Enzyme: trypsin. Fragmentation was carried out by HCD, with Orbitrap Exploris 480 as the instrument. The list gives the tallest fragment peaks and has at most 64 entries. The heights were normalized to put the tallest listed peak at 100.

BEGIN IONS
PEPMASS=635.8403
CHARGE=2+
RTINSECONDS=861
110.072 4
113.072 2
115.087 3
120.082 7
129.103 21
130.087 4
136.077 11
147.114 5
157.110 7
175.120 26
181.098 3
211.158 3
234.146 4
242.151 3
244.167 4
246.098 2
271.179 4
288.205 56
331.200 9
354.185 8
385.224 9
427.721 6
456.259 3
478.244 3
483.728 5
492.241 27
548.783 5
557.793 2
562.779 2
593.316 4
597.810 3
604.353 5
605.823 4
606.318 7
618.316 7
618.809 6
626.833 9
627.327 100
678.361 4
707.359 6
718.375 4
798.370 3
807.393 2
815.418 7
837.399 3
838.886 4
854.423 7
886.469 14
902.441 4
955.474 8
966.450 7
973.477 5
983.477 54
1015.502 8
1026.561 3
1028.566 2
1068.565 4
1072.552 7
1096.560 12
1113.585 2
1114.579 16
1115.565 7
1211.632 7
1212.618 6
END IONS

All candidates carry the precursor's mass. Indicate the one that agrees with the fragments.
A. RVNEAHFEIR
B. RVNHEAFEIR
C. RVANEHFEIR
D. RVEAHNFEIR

Selected: D, RVEAHNFEIR. b and y ion matches: 13 for A, 13 for B, 13 for C and 19 for D.

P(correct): 0.99
Matched peaks:
| m/z | ion |
|---|---|
| 175.120 | y1 +R |
| 288.205 | y2 +I |
| 678.361 | y5 +NFE |
| 815.418 | y6 +H |
| 886.469 | y7 +A |
| 1015.502 | y8 +E |
| 1114.579 | y9 +V |
| 557.793 | y9^2 |
| 385.224 | b3 +RVE |
| 456.259 | b4 +A |
| 593.316 | b5 +H |
| 707.359 | b6 +N |
| 354.185 | b6^2 |
| 854.423 | b7 +F |
| 427.721 | b7^2 |
| 983.477 | b8 +E |
| 492.241 | b8^2 |
| 1096.560 | b9 +I |
| 548.783 | b9^2 |
| 157.110 | y1-H2O |
| 271.179 | y2-NH3 |
| 837.399 | b7-NH3 |
| 966.450 | b8-NH3 |
| 483.728 | b8-NH3^2 |
| 955.474 | a8 |
| 1068.565 | a9 |
| 626.833 | prec-H2O^2 |
| 627.327 | prec-NH3^2 |
| 110.072 | imm H |
| 120.082 | imm F |